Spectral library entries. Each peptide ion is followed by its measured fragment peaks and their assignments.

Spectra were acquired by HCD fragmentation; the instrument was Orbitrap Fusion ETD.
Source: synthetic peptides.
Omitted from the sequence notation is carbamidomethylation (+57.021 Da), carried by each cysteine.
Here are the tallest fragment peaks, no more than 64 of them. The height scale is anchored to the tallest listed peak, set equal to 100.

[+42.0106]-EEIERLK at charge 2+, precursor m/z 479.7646
102.0551	46	immonium E
110.0711	5	?
112.0759	2	?
120.0809	19	?
129.1023	35	y1-H2O
130.0863	18	y1-NH3
136.0755	3	?
144.0656	43	a1
147.1128	33	y1
172.0604	100	b1
175.1054	4	?
175.1202	5	?
178.2107	4	?
197.1279	6	?
201.0864	50	?
201.1219	2	?
215.1403	12	EI-CO internal
219.0974	13	?
233.1646	51	?
241.0827	2	?
243.1326	11	EI internal
248.1607	3	?
260.1967	10	y2
261.1598	34	?
288.2002	3	?
301.1018	41	b2
305.7037	3	?
321.1541	2	?
322.1531	2	?
329.7157	32	y5 2+
332.1834	5	?
385.2313	86	y6-H2O 2+
386.1898	5	a3
390.2014	7	?
394.2370	63	y6 2+
414.1873	7	b3
416.2982	26	y3
417.2447	6	?
440.7495	5	?
449.7533	9	?
450.2457	3	?
461.7497	2	?
470.7584	25	prec-H2O 2+
471.2661	10	?
510.2670	5	?
527.3288	9	y4-H2O
528.3118	3	y4-NH3
530.3322	5	?
545.2422	2	?
545.3406	93	y4
610.4008	13	?
623.3539	5	?
640.4064	2	?
641.3687	5	?
658.4237	80	y5
671.3084	2	?
682.4813	2	?
699.3307	19	b5
710.4726	5	?
769.4556	20	y6-H2O
784.4182	8	a6
787.4664	96	y6
812.4151	16	b6
830.4294	7	?
Certainty: probable

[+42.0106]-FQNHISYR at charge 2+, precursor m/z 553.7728
101.0710	33	immonium Q
110.0714	20	immonium H
120.0809	82	immonium F
129.1024	49	?
130.0855	14	?
136.0760	18	immonium Y
147.1127	28	?
162.0912	48	a1
165.1028	26	?
175.1191	34	y1
178.2071	12	?
180.0765	31	?
190.0862	30	b1
233.1648	39	?
243.1079	12	QN internal
244.1647	12	?
261.1591	51	?
276.1687	12	?
280.1094	11	?
291.0786	13	?
293.1605	30	?
294.1822	92	?
308.1066	43	?
318.1448	26	b2
332.1206	6	?
338.1821	40	y2
378.1763	23	?
395.2049	24	y6 2+
423.1321	17	?
425.2140	87	y3
428.2495	16	?
441.2510	23	?
441.7121	10	?
442.2081	15	?
450.2269	43	y7-H2O 2+
450.7209	78	y7-NH3 2+
459.2321	21	y7 2+
483.3055	6	?
489.2714	19	?
511.2693	12	?
511.7653	24	?
532.7645	9	?
532.8500	24	?
536.7469	12	?
538.2983	74	y4
541.2534	22	a4
544.7684	14	prec-H2O 2+
545.2588	100	prec-NH3 2+
568.3896	10	?
569.2451	36	b4
595.2798	10	?
596.3878	31	?
597.3036	18	?
675.3578	58	y5
682.3256	11	b5
755.3452	11	?
772.3726	11	y6-NH3
789.4015	77	y6
839.5480	9	?
849.4436	10	?
900.4280	24	y7-NH3
917.4667	29	y7
1021.5341	22	?
1022.5215	10	?
Certainty: probable